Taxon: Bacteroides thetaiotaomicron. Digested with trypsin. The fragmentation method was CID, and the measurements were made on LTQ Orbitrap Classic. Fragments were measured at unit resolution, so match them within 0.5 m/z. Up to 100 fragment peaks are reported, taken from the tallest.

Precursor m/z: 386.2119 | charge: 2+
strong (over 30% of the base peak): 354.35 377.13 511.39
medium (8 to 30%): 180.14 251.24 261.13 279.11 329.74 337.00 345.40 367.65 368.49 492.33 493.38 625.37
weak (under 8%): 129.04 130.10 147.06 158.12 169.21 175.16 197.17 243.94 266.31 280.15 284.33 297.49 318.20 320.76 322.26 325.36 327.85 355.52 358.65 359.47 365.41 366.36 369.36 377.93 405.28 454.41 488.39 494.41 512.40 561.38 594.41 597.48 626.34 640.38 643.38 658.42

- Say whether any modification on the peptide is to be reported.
  Yes. Modification list: oxidation on M2.

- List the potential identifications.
  LM[Oxidation]GGLHK, 98%

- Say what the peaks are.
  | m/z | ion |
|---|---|
| 147.06 | y1 |
| 261.13 | b2 |
| 329.74 | y6^2+ |
| 377.13 | prec-H2O^2+ |
| 511.39 | y5 |
| 512.40 | y5 iso1 |
| 625.37 | b6 |
| 626.34 | b6 iso1 |
| 640.38 | y6-H2O |
| 658.42 | y6 |

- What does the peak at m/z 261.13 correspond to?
  The peak at m/z 261.13 is b2: the first 2 residues (LM), charge 1+.

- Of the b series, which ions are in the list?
  b2 and b6.

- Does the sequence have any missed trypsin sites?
  Count: 0.